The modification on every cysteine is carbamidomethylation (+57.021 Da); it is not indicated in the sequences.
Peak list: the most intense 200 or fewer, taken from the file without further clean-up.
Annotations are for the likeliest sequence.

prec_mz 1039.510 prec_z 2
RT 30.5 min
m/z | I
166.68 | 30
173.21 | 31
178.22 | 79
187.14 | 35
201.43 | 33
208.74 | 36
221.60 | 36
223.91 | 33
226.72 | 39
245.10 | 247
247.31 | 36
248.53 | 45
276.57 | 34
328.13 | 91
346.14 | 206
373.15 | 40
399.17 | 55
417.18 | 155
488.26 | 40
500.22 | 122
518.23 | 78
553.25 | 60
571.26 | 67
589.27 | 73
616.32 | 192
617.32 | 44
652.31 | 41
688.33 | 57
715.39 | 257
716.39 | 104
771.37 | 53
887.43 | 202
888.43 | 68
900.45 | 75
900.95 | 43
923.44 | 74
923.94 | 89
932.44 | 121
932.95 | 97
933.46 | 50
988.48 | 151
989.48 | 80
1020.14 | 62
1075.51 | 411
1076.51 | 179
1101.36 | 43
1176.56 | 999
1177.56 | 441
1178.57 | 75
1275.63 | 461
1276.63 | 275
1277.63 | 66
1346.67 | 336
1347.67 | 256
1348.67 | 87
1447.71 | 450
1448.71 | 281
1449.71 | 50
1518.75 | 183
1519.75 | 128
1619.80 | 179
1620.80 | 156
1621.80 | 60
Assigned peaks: 488.26 y4, 616.32 y6 +GA, 715.39 y7 +V, 887.43 y9 +GD, 988.48 y10 +T, 1075.51 y11 +S, 1176.56 y12 +T, 1275.63 y13 +V, 1346.67 y14 +A, 1447.71 y15 +T, 1518.75 y16 +A, 1619.80 y17 +T, 932.44 y19^2 +PM[Oxidation], 900.45 y19-CH4SO^2, 923.44 y19-H2O^2, 187.14 a2, 245.10 int. PM[Oxidation], 328.13 int. TPM[Oxidation]-H2O, 346.14 int. TPM[Oxidation], 417.18 int. PM[Oxidation]TA, 518.23 int. PM[Oxidation]TAT, 589.27 int. PM[Oxidation]TATA, 617.32 y6 isotope, 716.39 y7 isotope, 888.43 y9 isotope, 900.95 y19-CH4SO^2 isotope, 923.94 y19-H2O^2 isotope, 932.95 y19^2 isotope, 933.46 y19^2 2nd isotope, 989.48 y10 isotope, 1076.51 y11 isotope, 1177.56 y12 isotope, 1178.57 y12 2nd isotope, 1276.63 y13 isotope, 1277.63 y13 2nd isotope, 1347.67 y14 isotope, 1348.67 y14 2nd isotope, 1448.71 y15 isotope, 1449.71 y15 2nd isotope, 1519.75 y16 isotope, 1620.80 y17 isotope, 1621.80 y17 2nd isotope
Hits:
1) ITPM[Oxidation]TATAVTSTGDVGAAQNR (confidence 0.99)
Modifications: oxidation on M4
Formula: C84H144N26O33S
Protein match: Hypothetical lipoprotein (Fjoh_1847, A5FIT9)
Organism: Flavobacterium johnsoniae
Precursor neutral mass: 2077.005 Da

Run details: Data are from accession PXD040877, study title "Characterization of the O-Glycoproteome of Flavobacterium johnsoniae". The sample was obtained from Flavobacterium johnsoniae UW101. Conditions of this sample: strain: UW101; extract: SDS-PAGE gel bands, trypsin digest. The digesting enzyme was trypsin. Mass spectrometer used: Orbitrap Fusion Lumos.